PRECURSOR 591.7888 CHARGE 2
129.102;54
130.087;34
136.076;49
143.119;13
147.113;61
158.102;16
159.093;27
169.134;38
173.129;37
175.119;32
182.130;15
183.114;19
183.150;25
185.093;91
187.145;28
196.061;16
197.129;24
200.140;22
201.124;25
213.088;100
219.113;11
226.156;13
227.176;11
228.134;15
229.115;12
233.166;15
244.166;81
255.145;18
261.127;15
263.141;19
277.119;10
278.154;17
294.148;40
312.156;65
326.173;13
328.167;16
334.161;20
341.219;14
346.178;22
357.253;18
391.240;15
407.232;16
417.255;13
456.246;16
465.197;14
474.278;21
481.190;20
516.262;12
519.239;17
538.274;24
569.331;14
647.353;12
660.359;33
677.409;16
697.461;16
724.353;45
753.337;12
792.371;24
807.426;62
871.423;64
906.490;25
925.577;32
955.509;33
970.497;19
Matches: {"DPVFWMIM(+15.99)K": "55%", "DPVFWM(+15.99)IMK": "45%"}
Too few site-determining ions to place the modification firmly.
Annotated peaks, taking the likeliest candidate: 213.088 = b2; 185.093 = a2; 312.156 = b3; 871.423 = y6; 807.426 = y6-CH4SO; 147.113 = y1; 129.102 = y1-H2O; 724.353 = y5; 294.148 = y2; 130.087 = y1-NH3; 660.359 = y5-CH4SO; 159.093 = imm W; 906.490 = y7-CH4SO; 538.274 = y4; 474.278 = y4-CH4SO; 970.497 = y7; 407.232 = y3; 261.127 = y4-NH3^2; 465.197 = internal FWM; 277.119 = y2-NH3

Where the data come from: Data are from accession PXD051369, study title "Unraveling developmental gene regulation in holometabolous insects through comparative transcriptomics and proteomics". The sample was sourced from Bombyx mori. The sample: material: whole animal; time: pupa, day 3 post-pupation; stage: pupa. Proteins were proteolysed with trypsin. MS instrument: Orbitrap Exploris 480 | fragmentation: HCD.